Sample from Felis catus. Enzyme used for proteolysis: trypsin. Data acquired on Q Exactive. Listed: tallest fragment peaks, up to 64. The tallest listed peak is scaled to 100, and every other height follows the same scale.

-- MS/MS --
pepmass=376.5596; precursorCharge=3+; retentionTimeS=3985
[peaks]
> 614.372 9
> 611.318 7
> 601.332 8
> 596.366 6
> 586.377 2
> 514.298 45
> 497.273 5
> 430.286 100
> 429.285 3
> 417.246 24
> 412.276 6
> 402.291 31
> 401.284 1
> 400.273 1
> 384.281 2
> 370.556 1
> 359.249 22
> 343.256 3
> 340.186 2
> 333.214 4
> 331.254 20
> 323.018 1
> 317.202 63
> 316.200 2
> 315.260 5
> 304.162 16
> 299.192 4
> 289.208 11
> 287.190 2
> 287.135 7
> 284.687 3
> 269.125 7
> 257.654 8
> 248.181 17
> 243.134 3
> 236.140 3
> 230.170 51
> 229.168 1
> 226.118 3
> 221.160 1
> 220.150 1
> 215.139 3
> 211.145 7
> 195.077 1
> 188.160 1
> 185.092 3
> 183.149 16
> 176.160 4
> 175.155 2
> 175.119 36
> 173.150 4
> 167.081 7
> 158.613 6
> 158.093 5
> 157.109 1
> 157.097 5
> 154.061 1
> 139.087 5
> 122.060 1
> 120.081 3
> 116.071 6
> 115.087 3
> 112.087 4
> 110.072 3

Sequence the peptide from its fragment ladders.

The precursor's neutral mass is 1126.657 Da, given m/z 376.5596 and charge 3+.

Reading the y ions from the C-terminus, with water plus a proton (19.018) as the start:
y1 175.119: +156.101 = R
y2 304.162: +129.043 = E
y3 417.246: +113.084 = L/I
y4 514.298: +97.052 = P
y5 601.332: +87.034 = S
Subtracting the last y ion from MH+: 526.33 = a gap of unknown composition

b fragments, read from the N-terminus, starting with one proton (1.007):
b1 317.202: +316.195 = S with the terminal +229.16
b2 430.286: +113.084 = L/I
b4 614.372: +184.086 = maybe P + S; order not shown

Between the cleavages of b 430.286 and y 601.332, by the precursor mass: 97.05 = P

Peptide: (+229.16)-SLPSPIER | calculated mass: 1126.655 Da. Telling L from I takes more than these masses.

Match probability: 99%
Identified fragments: b2 430.286; b1 317.202; whole tag 230.170; y4 514.298; y1 175.119; a2 402.291; y3 417.246; internal LP-CO 183.149; y2 304.162; a1 289.208; b4 614.372; y5 601.332; y4^2 257.654; internal LP 211.145; y2-NH3 287.135; internal PS-H2O 167.081; b2-H2O 412.276; b4-H2O 596.366; y4-NH3 497.273; internal PS-CO 157.097; y1-NH3 158.093; imm. R-NH3 112.087; internal IE 243.134; internal IE-CO 215.139; internal PS 185.092; a4 586.377; internal PIE 340.186; precursor-H2O^3 370.556; y1-H2O 157.109